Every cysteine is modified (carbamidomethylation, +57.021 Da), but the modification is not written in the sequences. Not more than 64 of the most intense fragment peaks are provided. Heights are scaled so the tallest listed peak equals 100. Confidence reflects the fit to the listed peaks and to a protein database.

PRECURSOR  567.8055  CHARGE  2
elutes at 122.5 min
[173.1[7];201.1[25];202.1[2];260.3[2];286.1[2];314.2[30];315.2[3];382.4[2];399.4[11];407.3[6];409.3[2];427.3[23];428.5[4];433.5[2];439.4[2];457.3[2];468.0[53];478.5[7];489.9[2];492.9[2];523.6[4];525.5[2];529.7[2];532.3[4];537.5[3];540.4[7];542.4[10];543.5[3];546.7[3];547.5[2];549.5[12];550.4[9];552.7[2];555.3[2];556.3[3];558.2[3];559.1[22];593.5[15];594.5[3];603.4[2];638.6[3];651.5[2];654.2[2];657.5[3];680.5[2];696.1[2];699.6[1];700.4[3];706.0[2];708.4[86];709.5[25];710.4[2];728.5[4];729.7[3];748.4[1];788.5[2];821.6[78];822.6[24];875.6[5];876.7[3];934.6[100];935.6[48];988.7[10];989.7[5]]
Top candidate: AELLDDAFLK
Confidence in the match: 99%
Elemental formula: C52H83N11O17
Precursor error: -0.3 ppm
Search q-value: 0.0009
Termini: one end was not made by the enzyme
Stretches of unproven order: A1-E2
Assignments:
- 934.6: y8
- 708.4: y6
- 821.6: y7
- 468.0: y8²⁺
- 935.6: y8 M+1
- 314.2: b3
- 709.5: y6 M+1
- 201.1: b2
- 822.6: y7 M+1
- 427.3: b4
- 559.1: precursor-H2O²⁺
- 593.5: y5
- 399.4: a4
- 542.4: b5
- 988.7: b9
- 478.5: y4
- 173.1: a2
- 407.3: y3
- 875.6: b8
- 989.7: b9 M+1
- 728.5: b7
- 428.5: b4 M+1
- 657.5: b6
- 876.7: b8 M+1
- 700.4: a7
- 594.5: y5 M+1
- 543.5: b5 M+1
- 286.1: a3

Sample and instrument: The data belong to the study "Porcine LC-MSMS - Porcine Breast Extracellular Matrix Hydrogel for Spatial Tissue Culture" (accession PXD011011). Source organism: Sus scrofa domesticus. Experimental condition: material: decellularized breast fatty tissue extracellular matrix. Proteins were subjected to digestion with trypsin. Data were collected on LTQ Orbitrap Elite. Low-resolution MS/MS; allow 0.5 m/z on fragment masses.